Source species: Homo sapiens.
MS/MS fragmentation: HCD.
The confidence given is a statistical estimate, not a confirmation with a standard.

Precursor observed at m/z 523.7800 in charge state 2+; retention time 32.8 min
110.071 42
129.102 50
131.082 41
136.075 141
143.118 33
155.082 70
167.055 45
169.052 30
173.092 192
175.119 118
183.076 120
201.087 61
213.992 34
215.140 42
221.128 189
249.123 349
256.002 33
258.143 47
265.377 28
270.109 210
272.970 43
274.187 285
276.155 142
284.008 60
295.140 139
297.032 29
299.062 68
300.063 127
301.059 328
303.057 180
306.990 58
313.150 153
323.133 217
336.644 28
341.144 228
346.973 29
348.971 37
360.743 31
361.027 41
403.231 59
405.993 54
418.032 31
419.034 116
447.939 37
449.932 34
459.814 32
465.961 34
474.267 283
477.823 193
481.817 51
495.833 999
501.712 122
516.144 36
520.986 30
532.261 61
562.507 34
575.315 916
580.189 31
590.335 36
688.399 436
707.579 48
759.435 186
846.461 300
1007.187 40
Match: EASALTAEVR
ID confidence: 0.90
Mods: none
Formula: C43H75N13O17
Mass error: +4.8 ppm
Explained intensity: 41%
From protein: Zinc finger protein with KRAB and SCAN domains 4 (ZKSCAN4, Q969J2)
Neutral mass: 1045.545 Da
Ion assignments:
ion	m/z
y(1)	175.119
y(2)	274.187
y(3)	403.231
y(4)	474.267
y(5)	575.315
y(6)	688.399
y(7)	759.435
y(8)	846.461
b(2)	201.087
b(2)-H2O	183.076
b(3)-H2O	270.109
b(4)-H2O	341.144
a(2)	173.092
int LT	215.140